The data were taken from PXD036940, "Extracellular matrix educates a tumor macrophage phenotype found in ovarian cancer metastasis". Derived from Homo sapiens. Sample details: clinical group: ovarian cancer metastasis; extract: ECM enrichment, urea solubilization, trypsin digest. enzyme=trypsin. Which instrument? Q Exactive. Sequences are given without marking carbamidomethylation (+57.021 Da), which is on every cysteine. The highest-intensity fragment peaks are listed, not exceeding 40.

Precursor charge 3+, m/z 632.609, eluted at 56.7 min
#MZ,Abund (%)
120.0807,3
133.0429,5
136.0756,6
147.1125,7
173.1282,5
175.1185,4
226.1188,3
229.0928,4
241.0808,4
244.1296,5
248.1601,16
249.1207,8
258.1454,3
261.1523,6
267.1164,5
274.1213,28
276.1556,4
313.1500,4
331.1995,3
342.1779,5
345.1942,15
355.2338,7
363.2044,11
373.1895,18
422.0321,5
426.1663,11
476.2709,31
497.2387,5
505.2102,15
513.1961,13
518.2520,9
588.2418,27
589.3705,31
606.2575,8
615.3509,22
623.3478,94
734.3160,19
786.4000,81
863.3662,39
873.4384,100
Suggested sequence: KDTCTQECSYFN[Deamidated]ITK
P(correct): 95%
Modified residues: deamidation on N12
Calculated mass: 1894.8077 Da
Share of listed intensity explained: 70%
Backbone bonds with an ion: 11 of 14
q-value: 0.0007
Protein match: Integrin beta-1 (ITGB1, P05556)
Measured neutral mass: 1894.805 Da
Order not fixed by the main ion series: K1-D2, T3-C4, N12-I13
Peak annotations: 120.0807 is immonium F; 133.0429 is immonium C(cam); 136.0756 is immonium Y; 147.1125 is y1; 226.1188 is b2-H2O; 244.1296 is b2; 248.1601 is y2; 426.1663 is YFN[Deamidated] internal; 476.2709 is y4; 505.2102 is b4; 513.1961 is SYFN[Deamidated] internal; 588.2418 is b5-H2O; 606.2575 is b5; 623.3478 is y5; 734.3160 is b6; 786.4000 is y6; 863.3662 is b7; 873.4384 is y7